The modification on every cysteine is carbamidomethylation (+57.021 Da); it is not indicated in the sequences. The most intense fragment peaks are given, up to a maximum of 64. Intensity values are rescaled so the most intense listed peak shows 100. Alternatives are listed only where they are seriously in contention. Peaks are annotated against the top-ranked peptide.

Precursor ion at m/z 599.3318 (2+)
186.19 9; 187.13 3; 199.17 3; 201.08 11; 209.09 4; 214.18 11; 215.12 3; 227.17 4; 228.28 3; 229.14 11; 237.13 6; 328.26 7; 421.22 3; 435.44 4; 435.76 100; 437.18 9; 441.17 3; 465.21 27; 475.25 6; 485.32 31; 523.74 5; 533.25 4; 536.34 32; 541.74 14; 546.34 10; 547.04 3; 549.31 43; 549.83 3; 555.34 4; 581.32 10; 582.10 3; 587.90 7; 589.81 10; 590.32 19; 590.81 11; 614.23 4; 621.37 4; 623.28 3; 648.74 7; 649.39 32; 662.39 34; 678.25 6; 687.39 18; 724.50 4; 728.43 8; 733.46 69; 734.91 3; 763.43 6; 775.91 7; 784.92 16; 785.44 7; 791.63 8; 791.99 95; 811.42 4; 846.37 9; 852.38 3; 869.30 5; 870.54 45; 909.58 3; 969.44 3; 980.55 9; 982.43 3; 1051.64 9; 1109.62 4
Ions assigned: y5 = 549.31, y6 +I = 662.39, y7 +A = 733.46, y8 +H = 870.54, y8(2+) = 435.76, y9(2+) +V = 485.32, y10(2+) +L = 541.74, b2 +DL = 229.14, b3 +V = 328.26, b4 +H = 465.21, b5 +A = 536.34, b6 +I = 649.39, b8 +PY = 909.58, b9 +A = 980.55, b10 +A = 1051.64, b7-H2O = 728.43, a4 = 437.18, a6 = 621.37, a2 or y2-NH3 = 201.08, prec-H2O(2+) = 590.32
Proposed peptide: DLVHAIPYAAK
Conf.: 0.99
Mods: none | Formula: C56H88N14O15 | Precursor mass error: -5.3 ppm | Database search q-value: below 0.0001 | Protein: Aconitate hydratase B (AB1Y20_016560, A0AB34IB11) | Protein positions: 573-583 | Order not shown by the fragments: P7-Y8

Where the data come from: Species of origin: Prymnesium parvum. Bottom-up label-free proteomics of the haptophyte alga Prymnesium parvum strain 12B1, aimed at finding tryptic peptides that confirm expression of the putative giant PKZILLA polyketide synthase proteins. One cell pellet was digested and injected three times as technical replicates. Sample conditions: strain: 12B1; material: lyophilized cell pellet; extract: tryptic peptides (urea/SDS lysate). Peptides were produced with trypsin as the protease. Mass spectrometer: Orbitrap Fusion. Fragmentation method: CID. Fragments were measured at unit resolution, so match them within 0.5 m/z.